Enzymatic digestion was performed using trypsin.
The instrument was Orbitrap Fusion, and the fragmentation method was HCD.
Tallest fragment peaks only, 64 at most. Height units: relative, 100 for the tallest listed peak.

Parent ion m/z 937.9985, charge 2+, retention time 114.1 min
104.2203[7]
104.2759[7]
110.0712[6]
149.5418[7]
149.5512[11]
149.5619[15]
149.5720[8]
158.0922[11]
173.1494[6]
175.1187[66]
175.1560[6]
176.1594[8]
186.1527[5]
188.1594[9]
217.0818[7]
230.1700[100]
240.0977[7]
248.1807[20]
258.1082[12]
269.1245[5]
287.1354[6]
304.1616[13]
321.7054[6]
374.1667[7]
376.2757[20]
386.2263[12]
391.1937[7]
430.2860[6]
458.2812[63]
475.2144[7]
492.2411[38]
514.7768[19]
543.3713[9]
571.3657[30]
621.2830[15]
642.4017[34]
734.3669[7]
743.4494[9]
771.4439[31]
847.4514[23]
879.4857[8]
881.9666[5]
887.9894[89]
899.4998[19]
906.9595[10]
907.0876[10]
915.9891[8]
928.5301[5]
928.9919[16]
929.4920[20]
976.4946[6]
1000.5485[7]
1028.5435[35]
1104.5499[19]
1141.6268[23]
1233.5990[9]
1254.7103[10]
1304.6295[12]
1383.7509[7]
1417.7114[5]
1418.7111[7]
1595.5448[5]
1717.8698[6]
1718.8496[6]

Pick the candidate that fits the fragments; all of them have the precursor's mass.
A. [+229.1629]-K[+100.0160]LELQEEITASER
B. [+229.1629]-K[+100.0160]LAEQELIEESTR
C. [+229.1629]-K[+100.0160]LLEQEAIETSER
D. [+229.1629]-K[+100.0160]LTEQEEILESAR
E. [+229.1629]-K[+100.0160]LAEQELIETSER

[+229.1629]-K[+100.0160]LAEQELIETSER (E).

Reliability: 90%
Fragment ions:
ion	m/z
y1-NH3	158.0922
y1	175.1187
internal SE	217.0818
tag ion	230.1700
internal EQ-H2O	240.0977
internal EQ	258.1082
y2-NH3	287.1354
y2	304.1616
y3-NH3	374.1667
y3	391.1937
a1	430.2860
b1	458.2812
y4-NH3	475.2144
y4	492.2411
b6^2+	514.7768
a2	543.3713
b2	571.3657
y5	621.2830
b3	642.4017
y6	734.3669
a4	743.4494
b4	771.4439
y7	847.4514
b5	899.4998
prec-H2O^2+	928.9919
prec-NH3^2+	929.4920
y8	976.4946
a6	1000.5485
b6	1028.5435
y9	1104.5499
b7	1141.6268
y10	1233.5990
b8	1254.7103
y11	1304.6295
b9	1383.7509
y12	1417.7114
y12 iso1	1418.7111